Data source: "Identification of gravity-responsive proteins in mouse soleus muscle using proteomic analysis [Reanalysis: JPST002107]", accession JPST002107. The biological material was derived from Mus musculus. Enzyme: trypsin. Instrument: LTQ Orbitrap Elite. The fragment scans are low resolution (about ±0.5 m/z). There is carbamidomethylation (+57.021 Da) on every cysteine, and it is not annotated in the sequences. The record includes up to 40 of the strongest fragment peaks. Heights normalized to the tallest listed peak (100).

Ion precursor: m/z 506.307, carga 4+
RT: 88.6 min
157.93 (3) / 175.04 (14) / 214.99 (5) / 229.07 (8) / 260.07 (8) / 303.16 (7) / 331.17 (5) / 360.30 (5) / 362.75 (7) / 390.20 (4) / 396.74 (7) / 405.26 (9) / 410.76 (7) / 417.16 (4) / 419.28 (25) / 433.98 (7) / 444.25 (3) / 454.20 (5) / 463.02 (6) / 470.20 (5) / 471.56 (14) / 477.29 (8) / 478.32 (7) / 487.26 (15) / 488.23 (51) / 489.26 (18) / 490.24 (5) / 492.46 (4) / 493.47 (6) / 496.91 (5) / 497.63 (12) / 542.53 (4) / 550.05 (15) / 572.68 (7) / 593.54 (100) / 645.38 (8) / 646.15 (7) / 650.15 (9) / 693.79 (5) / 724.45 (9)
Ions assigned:
444.25: y4
550.05: y10^2
593.54: y11^2 +S
650.15: y12^2 +I
724.45: b7
419.28: b8^2 +I
477.29: b5-H2O
Leading candidate: ARGLPDNISSVLNKLVVVK
Estimated probability: 0.90
Other candidates: -
Mods: none
Formula: C90H160N26O26
Monoisotopic mass: 2021.1997 Da
Intensity explained: 37%
Bond coverage: 4 of 18
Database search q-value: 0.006
Source protein: UTP--glucose-1-phosphate uridylyltransferase (Ugp2, Q91ZJ5)
Organism: Mus musculus
Neutral mass: 2021.199 Da